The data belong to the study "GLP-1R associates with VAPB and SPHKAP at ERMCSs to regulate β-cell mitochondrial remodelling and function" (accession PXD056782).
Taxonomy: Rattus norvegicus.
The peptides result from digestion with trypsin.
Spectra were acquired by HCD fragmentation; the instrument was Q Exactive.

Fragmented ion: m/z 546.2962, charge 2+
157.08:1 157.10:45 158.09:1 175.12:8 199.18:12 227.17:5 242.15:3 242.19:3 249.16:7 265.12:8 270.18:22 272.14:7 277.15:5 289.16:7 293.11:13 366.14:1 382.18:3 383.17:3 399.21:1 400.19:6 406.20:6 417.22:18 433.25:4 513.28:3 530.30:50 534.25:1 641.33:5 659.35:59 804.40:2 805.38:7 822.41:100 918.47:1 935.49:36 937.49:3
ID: [+43.0058]-LLYEIQNR
Assignment confidence: 90%
Next best: -
Mods: carbamylation on the N-terminus
Molecular formula: C48H78N14O15
Theoretical neutral mass: 1090.5771 Da
Mass error: +0.7 ppm
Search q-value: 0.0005
Assignments:
157.10	b(1)
158.09	y(1)-NH3
175.12	y(1)
242.15	internal IQ
242.19	a(2)
249.16	internal LY-CO
265.12	internal YE-CO
270.18	b(2)
272.14	y(2)-NH3
277.15	internal LY
289.16	y(2)
293.11	internal YE
399.21	y(3)-H2O
400.19	y(3)-NH3
406.20	internal LYE
417.22	y(3)
433.25	b(3)
513.28	y(4)-NH3
530.30	y(4)
534.25	internal YEIQ
641.33	y(5)-H2O
659.35	y(5)
804.40	y(6)-H2O
805.38	y(6)-NH3
822.41	y(6)
918.47	y(7)-NH3
935.49	y(7)